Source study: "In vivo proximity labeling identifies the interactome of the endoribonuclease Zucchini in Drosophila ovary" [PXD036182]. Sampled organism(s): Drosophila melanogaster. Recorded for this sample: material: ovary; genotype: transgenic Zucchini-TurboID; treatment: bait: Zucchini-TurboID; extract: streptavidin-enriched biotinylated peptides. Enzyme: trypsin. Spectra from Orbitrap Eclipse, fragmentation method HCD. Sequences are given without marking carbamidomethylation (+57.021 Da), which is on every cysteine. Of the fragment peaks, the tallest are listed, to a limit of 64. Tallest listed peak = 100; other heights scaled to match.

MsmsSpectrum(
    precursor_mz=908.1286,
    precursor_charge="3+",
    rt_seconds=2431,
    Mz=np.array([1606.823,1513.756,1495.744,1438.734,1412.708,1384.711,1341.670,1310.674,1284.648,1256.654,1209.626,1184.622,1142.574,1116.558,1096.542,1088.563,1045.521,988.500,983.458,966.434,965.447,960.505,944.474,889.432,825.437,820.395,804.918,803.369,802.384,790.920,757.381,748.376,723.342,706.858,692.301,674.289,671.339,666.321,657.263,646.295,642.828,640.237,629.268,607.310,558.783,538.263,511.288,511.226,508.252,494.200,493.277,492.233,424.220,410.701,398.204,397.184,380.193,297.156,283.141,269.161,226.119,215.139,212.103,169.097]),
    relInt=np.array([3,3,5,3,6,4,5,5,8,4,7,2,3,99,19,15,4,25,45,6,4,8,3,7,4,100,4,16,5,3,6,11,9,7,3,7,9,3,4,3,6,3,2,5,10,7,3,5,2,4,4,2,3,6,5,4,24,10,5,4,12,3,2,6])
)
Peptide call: AGYGPRWTVQPAGATLLYPGQNNYK
How sure: almost certain, 99%
Calculated monoisotopic mass: 2721.3663 Da
Precursor error: -0.9 ppm
Matched intensity: 87%
Bond coverage: 15 of 24
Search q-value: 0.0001
Protein match: Chorion protein S19 (Cp19, P07186)
Measured neutral mass: 2721.364 Da
Order not shown by the fragments: A1-T8, N23-K25
Annotation: y3+ at 424.220, y4+ at 538.263, y5+ at 666.321, y6+ at 723.342, y7+ at 820.395, y7++ at 410.701, y8+ at 983.458, y8++ at 492.233, y9+ at 1096.542, y10+ at 1209.626, y11+ at 1310.674, y13+ at 1438.734, y15+ at 1606.823, b8+ at 889.432, b9+ at 988.500, b10+ at 1116.558, b10++ at 558.783, b11++ at 607.310, b12+ at 1284.648, b12++ at 642.828, b13+ at 1341.670, b13++ at 671.339, b14+ at 1412.708, b14++ at 706.858, b15+ at 1513.756, b15++ at 757.381, y7-NH3+ at 803.369, y8-NH3+ at 966.434, b15-H2O+ at 1495.744, b15-H2O++ at 748.376, b16-H2O++ at 804.918, a9+ at 960.505, a10+ at 1088.563, a12+ at 1256.654, a14+ at 1384.711, int PA at 169.097, int TL at 215.139, int QP at 226.119, int PGQ at 283.141, int QPA at 297.156, int PGQN at 397.184, int PAGAT at 398.204, int PGQNN at 511.226, int PAGATL at 511.288, int PGQNNY at 674.289